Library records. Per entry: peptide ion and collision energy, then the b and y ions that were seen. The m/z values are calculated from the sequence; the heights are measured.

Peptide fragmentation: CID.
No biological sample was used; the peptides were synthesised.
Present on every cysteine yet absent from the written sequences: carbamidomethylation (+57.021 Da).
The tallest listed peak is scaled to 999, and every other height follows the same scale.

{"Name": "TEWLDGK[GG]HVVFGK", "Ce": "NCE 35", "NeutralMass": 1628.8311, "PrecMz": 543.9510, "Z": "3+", "m_z": [204.134,231.098,343.703,351.203,417.177,450.271,493.283,530.261,550.796,607.338,640.325,645.288,686.398,700.378,702.309,713.859,742.370,764.899], "ab": [20,130,20,30,40,30,110,30,40,170,10,30,20,999,10,20,10,30], "ann": ["y2","b2","y6^2","y3","b3","y4","y8^2","b4","y9^2","y10^2","b10^2","b5","y6","y11^2","b6","b11^2","b12^2","y12^2"]}

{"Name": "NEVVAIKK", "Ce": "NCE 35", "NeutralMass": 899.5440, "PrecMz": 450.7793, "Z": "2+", "m_z": [147.113,244.093,275.208,279.702,329.237,343.161,377.727,388.292,393.758,442.230,459.329,513.267,558.397,626.351,657.466,754.446,786.508], "ab": [90,400,70,10,20,430,10,60,90,999,190,60,639,110,889,60,30], "ann": ["y1","b2","y2","y5^2","y6^2","b3","b7^2","y3","y7^2","b4","y4","b5","y5","b6","y6","b7","y7"]}

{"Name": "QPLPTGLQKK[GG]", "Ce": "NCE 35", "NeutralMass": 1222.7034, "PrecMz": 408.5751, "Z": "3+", "m_z": [259.158,315.700,344.211,389.251,394.735,443.261,482.285,499.803,517.309,537.303,548.330,594.325,630.393,687.415], "ab": [70,50,120,140,80,999,20,180,270,20,10,40,10,30], "ann": ["y3^2","y4^2","y5^2","y2","y6^2","y7^2","b9^2","y8^2","y3","b5","y9^2","b6","y4","y5"]}

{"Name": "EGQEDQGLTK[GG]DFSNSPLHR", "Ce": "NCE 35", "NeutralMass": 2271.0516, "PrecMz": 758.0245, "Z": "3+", "m_z": [261.661,305.177,312.178,315.130,362.198,405.714,425.262,444.173,522.315,536.762,559.199,600.778,609.347,658.292,687.258,708.355,723.390,731.826,744.279,764.897,775.342,793.408,810.422,832.363,857.364,875.879,914.950,924.406,957.490,958.411,979.472,980.948,1043.501,1049.477,1072.012,1072.517,1200.549,1314.655,1315.576], "ab": [40,30,80,50,30,80,70,30,330,230,80,70,240,400,150,889,270,230,210,100,30,999,300,60,420,100,949,120,170,150,609,190,30,100,50,150,10,20,50], "ann": ["y4^2","y5^2","y2","b3","y6^2","y7^2","y3","b4","y4","y9^2","b5","b10^2","y5","b11^2","b6","y11^2","y6","b12^2","b7","y12^2","b13^2","y13^2","y7","b14^2","b8","b15^2","y15^2","b16^2","y8","b9","y16^2","b17^2","y17^2","b18^2","y18^2","y9","b10","y10","b11"]}

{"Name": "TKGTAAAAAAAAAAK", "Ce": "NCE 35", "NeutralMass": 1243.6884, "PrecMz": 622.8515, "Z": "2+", "m_z": [218.150,230.150,287.171,289.187,301.169,358.208,360.224,372.206,388.219,393.727,407.725,429.246,431.261,443.243,459.256,478.762,502.298,508.280,530.293,549.799,572.328,573.336,601.330,644.373,672.367,715.410,743.405,786.447,814.442,857.484,885.479,956.516,958.532,1015.553,1027.553,1098.590], "ab": [30,150,60,40,40,40,130,10,60,20,20,80,70,70,160,80,160,40,210,60,40,509,330,390,110,509,90,599,70,290,60,40,140,999,60,50], "ann": ["y2","b2","b3","y3","b7^2","y9^2","y4","b9^2","b4","y10^2","b10^2","y11^2","y5","b11^2","b5","b12^2","y6","y13^2","b6","b14^2","y14^2","y7","b7","y8","b8","y9","b9","y10","b10","y11","b11","b12","y12","y13","b13","b14"]}